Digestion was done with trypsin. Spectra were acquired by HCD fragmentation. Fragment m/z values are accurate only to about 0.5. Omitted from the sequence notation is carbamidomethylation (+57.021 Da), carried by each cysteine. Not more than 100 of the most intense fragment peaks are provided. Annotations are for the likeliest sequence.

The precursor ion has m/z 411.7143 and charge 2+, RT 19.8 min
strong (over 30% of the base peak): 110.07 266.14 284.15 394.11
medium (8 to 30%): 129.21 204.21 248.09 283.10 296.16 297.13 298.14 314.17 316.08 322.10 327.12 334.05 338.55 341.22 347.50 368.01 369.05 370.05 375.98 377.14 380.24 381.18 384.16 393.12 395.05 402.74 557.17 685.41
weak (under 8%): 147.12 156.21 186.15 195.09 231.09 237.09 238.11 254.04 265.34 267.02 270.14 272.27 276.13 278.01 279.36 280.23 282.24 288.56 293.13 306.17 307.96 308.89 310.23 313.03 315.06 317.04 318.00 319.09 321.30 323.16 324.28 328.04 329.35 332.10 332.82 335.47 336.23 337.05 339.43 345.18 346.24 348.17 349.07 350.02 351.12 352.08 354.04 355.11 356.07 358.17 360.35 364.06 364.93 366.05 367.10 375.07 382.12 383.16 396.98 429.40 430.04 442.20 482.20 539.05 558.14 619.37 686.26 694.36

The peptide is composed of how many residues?
A total of 7 residues.

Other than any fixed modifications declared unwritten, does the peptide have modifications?
No, nothing to report.

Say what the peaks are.
y1 +K = 147.12; y2 +G = 204.21; y3 +H = 341.22; y5 +DT = 557.17; y6 +K = 685.41; b2 +HK = 266.14; b3 +D = 381.18; b4 +T = 482.20; b5 +H = 619.37; y1-H2O = 129.21; y2-H2O = 186.15; b2-H2O = 248.09; prec-H2O++ = 402.74; y5 M+1 = 558.14; y6 M+1 = 686.26

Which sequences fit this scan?
HKDTHGK
Confidence in the match: 0.99
Not ruled out: none

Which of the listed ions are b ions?
b2, b3, b4 and b5.

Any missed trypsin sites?
1, after K2.